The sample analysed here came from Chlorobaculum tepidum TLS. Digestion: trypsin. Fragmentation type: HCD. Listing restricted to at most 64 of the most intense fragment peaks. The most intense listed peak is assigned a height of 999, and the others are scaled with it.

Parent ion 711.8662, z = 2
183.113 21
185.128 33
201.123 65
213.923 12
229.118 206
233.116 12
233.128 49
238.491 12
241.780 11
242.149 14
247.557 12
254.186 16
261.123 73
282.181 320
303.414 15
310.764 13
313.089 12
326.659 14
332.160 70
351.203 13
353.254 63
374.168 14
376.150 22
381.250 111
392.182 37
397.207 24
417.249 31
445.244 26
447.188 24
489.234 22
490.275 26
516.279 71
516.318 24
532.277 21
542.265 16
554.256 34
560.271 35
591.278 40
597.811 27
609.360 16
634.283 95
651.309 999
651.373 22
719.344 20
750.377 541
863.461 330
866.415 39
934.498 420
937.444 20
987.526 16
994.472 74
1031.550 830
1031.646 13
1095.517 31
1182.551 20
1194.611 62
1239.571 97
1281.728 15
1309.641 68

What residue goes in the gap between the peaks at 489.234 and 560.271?
The gap comes to 71.037. The residue that fits is alanine (A), residue mass 71.037.

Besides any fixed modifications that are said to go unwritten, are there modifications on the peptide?
None to report.

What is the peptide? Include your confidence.
  IDYPAIVPYTDR (secure, 99%)

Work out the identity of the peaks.
y5 651.31
y9 1031.55
y6 750.38
y8 934.50
y7 863.46
int(PAI) 282.18
b2 229.12
int(PAIV) 381.25
y5-NH3 634.28
int(YP) 261.12
y9++ 516.28
int(YPA) 332.16
y11 1309.64
a2 201.12
y10 1194.61
int(YP-CO) 233.13
b3 392.18
b5 560.27
y4 554.26
int(AI) 185.13
y10++ 597.81
int(YPAI) 445.24
int(DYPA) 447.19
int(DYP) 376.15
b4 489.23
a5 532.28
b5-H2O 542.27
b3-H2O 374.17

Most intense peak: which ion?
m/z 651.309 represents y5, namely the last 5 residues (PYTDR), charge 1+.

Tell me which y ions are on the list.
y4, y5, y6, y7, y8, y9, y10 and y11.

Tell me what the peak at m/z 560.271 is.
m/z 560.271 represents b5, namely the first 5 residues (IDYPA), charge 1+.

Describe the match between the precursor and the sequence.
The m/z calculates to 711.8668, so the error is -0.9 ppm.